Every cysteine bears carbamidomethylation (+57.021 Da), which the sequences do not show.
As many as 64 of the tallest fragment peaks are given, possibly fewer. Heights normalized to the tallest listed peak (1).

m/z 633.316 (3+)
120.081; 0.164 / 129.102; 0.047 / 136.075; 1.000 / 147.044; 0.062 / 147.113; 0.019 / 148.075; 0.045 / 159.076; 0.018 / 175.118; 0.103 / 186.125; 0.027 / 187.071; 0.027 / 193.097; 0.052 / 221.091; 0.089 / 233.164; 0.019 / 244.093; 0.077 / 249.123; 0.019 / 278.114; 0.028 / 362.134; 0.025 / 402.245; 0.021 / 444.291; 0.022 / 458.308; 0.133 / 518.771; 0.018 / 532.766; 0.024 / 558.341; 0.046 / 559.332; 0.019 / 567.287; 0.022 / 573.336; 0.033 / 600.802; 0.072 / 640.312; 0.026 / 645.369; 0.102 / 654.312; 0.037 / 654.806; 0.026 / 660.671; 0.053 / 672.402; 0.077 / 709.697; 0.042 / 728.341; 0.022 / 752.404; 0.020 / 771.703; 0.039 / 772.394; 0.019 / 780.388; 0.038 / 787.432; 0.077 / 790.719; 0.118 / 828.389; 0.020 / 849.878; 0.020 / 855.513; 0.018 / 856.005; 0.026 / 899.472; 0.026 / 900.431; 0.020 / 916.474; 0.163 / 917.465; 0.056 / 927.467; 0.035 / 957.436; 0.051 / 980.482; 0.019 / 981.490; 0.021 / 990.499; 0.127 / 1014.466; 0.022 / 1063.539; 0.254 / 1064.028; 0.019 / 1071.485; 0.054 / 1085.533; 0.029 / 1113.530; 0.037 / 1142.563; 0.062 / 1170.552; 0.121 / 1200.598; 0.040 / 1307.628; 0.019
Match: FLTNELAEDGYSGVQVR (confidence 0.90)
Modifications: none
Monoisotopic mass: 1896.9218 Da
Intensity explained: 37%
Bond coverage: 5 of 16
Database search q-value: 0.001
Residues whose order the peaks leave open: F1-E8, D9-Y11, G13-V14, Q15-V16
Fragment annotation:
175.118 y1
402.245 y3
558.341 y5
645.369 y6
980.482 y9
772.394 b7-NH3
900.431 b8-H2O
233.164 a2
120.081 imm(F)
136.075 imm(Y)
981.490 y9 M+1

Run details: Proteins were proteolysed with trypsin. Data were collected on Q Exactive HF.